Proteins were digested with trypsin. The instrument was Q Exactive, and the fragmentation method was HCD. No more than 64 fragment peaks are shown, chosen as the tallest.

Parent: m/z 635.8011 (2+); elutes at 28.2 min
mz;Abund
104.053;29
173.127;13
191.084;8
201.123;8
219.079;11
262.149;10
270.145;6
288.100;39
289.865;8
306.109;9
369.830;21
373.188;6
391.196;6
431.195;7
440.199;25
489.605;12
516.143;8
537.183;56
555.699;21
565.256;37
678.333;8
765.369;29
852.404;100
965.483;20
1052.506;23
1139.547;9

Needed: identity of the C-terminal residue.
Arginine, written R.

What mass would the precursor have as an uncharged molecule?
1269.588 Da, where the mass equals 2 times (m/z − 1.00728).

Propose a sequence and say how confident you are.
MSSISSISSESR 0.99

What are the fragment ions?
mz,ion
104.053,imm(M)
173.127,internal SI-28
191.084,a2
201.123,internal SI
219.079,b2
262.149,y2
288.100,b3-18
306.109,b3
373.188,y3-18
391.196,y3
565.256,y5
678.333,y6
765.369,y7
852.404,y8
965.483,y9
1052.506,y10
1139.547,y11

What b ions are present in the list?
b2 and b3.

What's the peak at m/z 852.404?
The ion at m/z 852.404 is y8, corresponding to the last 8 residues (SSISSESR), charge 1+.

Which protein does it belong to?
Eisosome protein SEG1 (SEG1, Q04279), residues 61 to 72.